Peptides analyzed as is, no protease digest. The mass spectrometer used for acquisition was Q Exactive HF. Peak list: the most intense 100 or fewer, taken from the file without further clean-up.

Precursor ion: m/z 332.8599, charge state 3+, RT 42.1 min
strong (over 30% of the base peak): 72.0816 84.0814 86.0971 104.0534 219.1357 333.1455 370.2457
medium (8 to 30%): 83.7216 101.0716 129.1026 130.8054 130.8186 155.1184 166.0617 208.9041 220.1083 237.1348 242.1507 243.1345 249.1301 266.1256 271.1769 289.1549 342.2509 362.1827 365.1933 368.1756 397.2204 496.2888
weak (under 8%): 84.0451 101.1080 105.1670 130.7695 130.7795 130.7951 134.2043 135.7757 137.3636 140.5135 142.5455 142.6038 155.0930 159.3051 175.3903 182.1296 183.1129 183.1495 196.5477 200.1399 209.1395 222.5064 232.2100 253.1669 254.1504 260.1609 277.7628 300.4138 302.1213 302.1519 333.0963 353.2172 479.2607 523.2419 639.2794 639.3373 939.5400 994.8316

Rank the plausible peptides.
KAAVMVHQL
Assignment confidence: firm

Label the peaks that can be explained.
72.0816 -> Imm-V | 84.0451 -> Imm-Q-NH3 | 84.0814 -> Imm-K-NH3 | 86.0971 -> Imm-L/I | 101.0716 -> Imm-Q | 101.1080 -> a1 | 104.0534 -> Imm-M | 182.1296 -> b2-H2O | 183.1129 -> b2-NH3 | 200.1399 -> b2 | 242.1507 -> y2-H2O | 243.1345 -> y2-NH3 | 253.1669 -> b3-H2O | 254.1504 -> b3-NH3 | 260.1609 -> y2 | 271.1769 -> b3 | 302.1519 -> internal AVM | 342.2509 -> a4 | 353.2172 -> b4-NH3 | 365.1933 -> internal VHQ | 368.1756 -> internal MVH | 370.2457 -> b4 | 397.2204 -> y3 | 479.2607 -> y4-NH3 | 496.2888 -> y4

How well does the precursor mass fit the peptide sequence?
Calculated m/z 332.8602 implies an error of -0.8 ppm.

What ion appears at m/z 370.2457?
It is b4 at m/z 370.2457: the first 4 residues (KAAV), charge 1+.

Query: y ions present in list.
y2, y3 and y4.

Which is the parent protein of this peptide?
Catenin beta-1 (CTNNB1, P35222), residues 170 to 178.